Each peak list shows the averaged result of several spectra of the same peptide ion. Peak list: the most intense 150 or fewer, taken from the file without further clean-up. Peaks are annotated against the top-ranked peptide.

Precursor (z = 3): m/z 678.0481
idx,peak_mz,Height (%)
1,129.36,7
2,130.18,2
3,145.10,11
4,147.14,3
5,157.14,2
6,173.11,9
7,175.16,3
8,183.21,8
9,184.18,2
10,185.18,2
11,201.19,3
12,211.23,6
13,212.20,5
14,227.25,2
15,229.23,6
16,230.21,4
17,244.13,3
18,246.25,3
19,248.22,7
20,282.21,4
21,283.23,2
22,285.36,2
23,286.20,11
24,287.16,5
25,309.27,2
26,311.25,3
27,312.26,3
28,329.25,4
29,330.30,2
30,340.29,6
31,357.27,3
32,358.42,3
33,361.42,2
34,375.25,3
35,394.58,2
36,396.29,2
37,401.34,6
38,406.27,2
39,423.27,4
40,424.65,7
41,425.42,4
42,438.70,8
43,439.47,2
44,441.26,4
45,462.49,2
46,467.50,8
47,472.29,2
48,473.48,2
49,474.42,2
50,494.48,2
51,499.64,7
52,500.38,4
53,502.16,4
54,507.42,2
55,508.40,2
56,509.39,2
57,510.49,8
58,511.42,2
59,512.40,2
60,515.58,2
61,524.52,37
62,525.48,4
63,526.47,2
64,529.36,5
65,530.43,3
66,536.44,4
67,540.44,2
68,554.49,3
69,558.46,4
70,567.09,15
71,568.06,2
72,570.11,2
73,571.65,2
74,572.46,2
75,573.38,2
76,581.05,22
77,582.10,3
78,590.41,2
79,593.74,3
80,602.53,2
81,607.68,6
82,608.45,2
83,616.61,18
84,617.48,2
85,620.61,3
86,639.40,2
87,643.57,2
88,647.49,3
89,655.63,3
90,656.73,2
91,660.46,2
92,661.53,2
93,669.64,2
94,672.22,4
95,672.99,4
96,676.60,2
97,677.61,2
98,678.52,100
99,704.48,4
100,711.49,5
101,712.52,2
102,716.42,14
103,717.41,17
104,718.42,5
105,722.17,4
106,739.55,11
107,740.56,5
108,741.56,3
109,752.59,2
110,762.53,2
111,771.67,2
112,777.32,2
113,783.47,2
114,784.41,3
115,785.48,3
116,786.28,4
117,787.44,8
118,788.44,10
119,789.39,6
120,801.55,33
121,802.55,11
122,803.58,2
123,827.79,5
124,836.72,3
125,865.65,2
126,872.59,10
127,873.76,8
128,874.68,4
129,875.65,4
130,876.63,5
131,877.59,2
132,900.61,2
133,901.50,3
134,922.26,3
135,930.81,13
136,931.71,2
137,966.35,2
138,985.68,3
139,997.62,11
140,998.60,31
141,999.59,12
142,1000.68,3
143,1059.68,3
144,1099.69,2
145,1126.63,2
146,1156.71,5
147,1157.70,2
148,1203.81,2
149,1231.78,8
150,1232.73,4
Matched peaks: 147.14 y1 +K; 248.22 y2 +T; 361.42 y3 +I; 590.41 y5 +QT; 704.48 y6 +N; 801.55 y7 +P; 401.34 y7^2+; 872.59 y8 +A; 985.68 y9 +L; 1099.69 y10 +N; 1156.71 y11 +G; 647.49 y12^2+ +H; 752.59 y14^2+ +PL; 930.81 y17^2+ +LSR; 173.11 b2 +TA; 286.20 b3 +L; 529.36 b5 +SR; 739.55 b7 +PL; 876.63 b8 +H; 467.50 b9^2+ +G; 524.52 b10^2+ +N; 581.05 b11^2+ +L; 1231.78 b12 +A; 616.61 b12^2+; 722.17 b14^2+ +PN; 786.28 b15^2+ +Q; 783.47 y7-H2O; 512.40 b5-NH3; 145.10 a2; 711.49 a7; 672.22 prec-H2O^3+; 740.56 b7 isotope; 802.55 y7 isotope; 877.59 b8 isotope; 1157.70 y11 isotope; 1232.73 b12 isotope
Top hit: TALSRPLHGNLAPNQTITK
Probability correct: 0.99
Mods: none | Chemical formula: C88H150N28O27 | Matched intensity: 34% | Bond coverage: 15 of 18

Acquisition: Sample species: Zea mays. Fragmented by HCD. Fragment tolerance: 0.5 m/z.